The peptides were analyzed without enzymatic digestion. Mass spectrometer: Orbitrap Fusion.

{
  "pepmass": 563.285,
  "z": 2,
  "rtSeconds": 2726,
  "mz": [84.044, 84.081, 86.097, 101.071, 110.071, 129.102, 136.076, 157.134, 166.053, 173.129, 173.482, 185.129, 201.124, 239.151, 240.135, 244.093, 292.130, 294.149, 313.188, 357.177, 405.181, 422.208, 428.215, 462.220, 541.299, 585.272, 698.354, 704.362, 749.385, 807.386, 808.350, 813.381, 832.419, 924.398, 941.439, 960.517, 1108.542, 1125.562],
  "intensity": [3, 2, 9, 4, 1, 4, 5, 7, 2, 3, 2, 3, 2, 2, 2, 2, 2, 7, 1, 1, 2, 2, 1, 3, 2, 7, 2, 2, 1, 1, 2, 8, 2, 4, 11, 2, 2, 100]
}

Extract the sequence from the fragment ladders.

In neutral form, the 2+ precursor at m/z 563.285 has a mass of 1124.555 Da.

y series, C-terminal residue first, counted from water plus a proton (19.018):
y1 166.053: +147.035 = M(+15.99)
y2 294.149: +128.096 = K
y3 422.208: +128.059 = Q
y4 585.272: +163.064 = Y
y5 698.354: +113.082 = L/I
y6 813.381: +115.027 = D
y7 941.439: +128.058 = Q
Remainder from the last y ion to MH+: 184.12 = possibly A + L/I

b fragments, read from the N-terminus, starting with one proton (1.007):
b2 185.129: +184.122 = possibly A + L/I
b3 313.188: +128.059 = Q
b4 428.215: +115.027 = D
b5 541.299: +113.084 = L/I
b6 704.362: +163.063 = Y
b7 832.419: +128.057 = Q
b8 960.517: +128.098 = K
MH+ - H2O - last b ion: 147.04 = M(+15.99)

The steps fix [184.122]QDLYQKM(ox), where a mass stands for residues that they leave open. Mass does not tell L from I, so L stands for either.

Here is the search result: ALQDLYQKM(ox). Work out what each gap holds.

184.122 Da is AL, whose residues add up to 184.121.
Total: 1124.554 Da calculated, 1124.555 Da from the precursor.

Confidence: very strong, 99%
Ions assigned: 166.053 -> y(1) | 294.149 -> y(2) | 422.208 -> y(3) | 585.272 -> y(4) | 698.354 -> y(5) | 813.381 -> y(6) | 941.439 -> y(7) | 185.129 -> b(2) | 313.188 -> b(3) | 428.215 -> b(4) | 541.299 -> b(5) | 704.362 -> b(6) | 832.419 -> b(7) | 960.517 -> b(8) | 405.181 -> y(3)-NH3 | 749.385 -> y(6)-CH4SO | 462.220 -> y(7)-H2O++ | 157.134 -> a(2) | 1125.562 -> precursor | 357.177 -> int LQD | 84.044 -> Q-NH3 immonium | 84.081 -> K-NH3 immonium | 86.097 -> L/I immonium | 101.071 -> Q immonium | 136.076 -> Y immonium